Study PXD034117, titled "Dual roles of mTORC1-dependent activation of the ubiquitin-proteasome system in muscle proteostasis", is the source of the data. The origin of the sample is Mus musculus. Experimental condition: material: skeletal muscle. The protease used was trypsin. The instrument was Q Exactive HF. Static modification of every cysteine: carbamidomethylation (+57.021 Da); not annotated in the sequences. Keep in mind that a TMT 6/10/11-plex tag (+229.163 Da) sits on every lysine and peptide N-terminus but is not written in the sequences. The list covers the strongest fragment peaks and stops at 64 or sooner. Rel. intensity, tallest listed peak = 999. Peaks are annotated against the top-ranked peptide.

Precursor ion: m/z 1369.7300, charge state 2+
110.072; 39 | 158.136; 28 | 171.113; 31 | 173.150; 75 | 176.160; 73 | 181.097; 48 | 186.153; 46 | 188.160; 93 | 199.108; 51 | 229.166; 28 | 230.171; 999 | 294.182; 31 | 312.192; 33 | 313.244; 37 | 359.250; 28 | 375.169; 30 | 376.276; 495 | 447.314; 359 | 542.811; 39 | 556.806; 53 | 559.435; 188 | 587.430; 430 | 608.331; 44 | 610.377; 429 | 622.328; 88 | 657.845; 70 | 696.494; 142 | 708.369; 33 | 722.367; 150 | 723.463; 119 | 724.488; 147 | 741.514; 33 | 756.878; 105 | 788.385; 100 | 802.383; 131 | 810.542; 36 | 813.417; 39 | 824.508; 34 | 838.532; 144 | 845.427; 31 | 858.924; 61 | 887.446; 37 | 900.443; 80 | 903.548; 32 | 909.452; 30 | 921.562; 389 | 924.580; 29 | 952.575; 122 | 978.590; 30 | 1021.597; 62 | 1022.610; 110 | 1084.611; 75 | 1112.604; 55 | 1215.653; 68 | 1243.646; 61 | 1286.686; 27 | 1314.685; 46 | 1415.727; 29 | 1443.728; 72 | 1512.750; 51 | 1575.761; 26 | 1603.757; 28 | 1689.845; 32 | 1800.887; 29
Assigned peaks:
m/z 230.171: intact tag
m/z 376.276: y1
m/z 587.430: b1
m/z 610.377: y3
m/z 921.562: y6
m/z 447.314: y2
m/z 559.435: a1
m/z 722.367: b8^2+
m/z 724.488: b2
m/z 838.532: b3
m/z 696.494: a2
m/z 802.383: b9^2+
m/z 952.575: b4
m/z 723.463: y4
m/z 1022.610: y7
m/z 900.443: b11-H2O^2+
m/z 1084.611: a5
m/z 1443.728: b8
m/z 1215.653: a6
m/z 858.924: b10^2+
m/z 1243.646: b6
m/z 1112.604: b5
m/z 199.108: internal TP
m/z 181.097: internal TP-H2O
m/z 1314.685: b7
m/z 110.072: H immonium
m/z 810.542: a3
m/z 824.508: y5
m/z 312.192: internal LTP
m/z 903.548: y6-H2O
m/z 294.182: internal LTP-H2O
m/z 171.113: internal TP-CO
m/z 375.169: internal CLT
m/z 909.452: b11^2+
m/z 924.580: a4
m/z 1415.727: a8
m/z 1603.757: b9
m/z 359.250: y1-NH3
m/z 1286.686: a7
m/z 1575.761: a9
Likeliest peptide: KHNNCMAECLTPTIYAK
Chance of being right: 0.99
Mass error: +4.8 ppm
Backbone bonds with an ion: 16 of 16
Residues whose order the peaks leave open: none